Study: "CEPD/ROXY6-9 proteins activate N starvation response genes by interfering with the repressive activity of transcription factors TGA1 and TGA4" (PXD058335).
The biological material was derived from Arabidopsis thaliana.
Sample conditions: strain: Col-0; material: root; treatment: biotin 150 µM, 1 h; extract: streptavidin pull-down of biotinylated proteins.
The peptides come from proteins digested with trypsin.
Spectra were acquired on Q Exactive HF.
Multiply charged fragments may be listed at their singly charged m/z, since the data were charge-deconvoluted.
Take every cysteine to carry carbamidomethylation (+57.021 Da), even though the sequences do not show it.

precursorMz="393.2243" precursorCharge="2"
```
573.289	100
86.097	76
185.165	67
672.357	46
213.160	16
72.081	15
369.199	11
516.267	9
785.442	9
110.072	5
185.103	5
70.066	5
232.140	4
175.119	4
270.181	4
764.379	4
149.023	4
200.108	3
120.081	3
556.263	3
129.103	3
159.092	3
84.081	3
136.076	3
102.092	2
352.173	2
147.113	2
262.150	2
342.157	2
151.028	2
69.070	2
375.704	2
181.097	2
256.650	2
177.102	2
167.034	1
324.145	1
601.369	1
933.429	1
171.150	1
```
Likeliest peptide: IVGFHGR
Estimated confidence: 0.70
Other contenders: LVGFHGR (prob. 0.30)
Precursor neutral mass: 784.434 Da
Annotated peaks, taking the likeliest candidate:
V immonium 72.081
L/I immonium 86.097
H immonium 110.072
F immonium 120.081
y1 175.119
a2 185.165
b2 213.160
y2 232.140
b3 270.181
int. GFH 342.157
y3-NH3 352.173
y3 369.199
y4 516.267
y5-NH3 556.263
y5 573.289
y6 672.357
p 785.442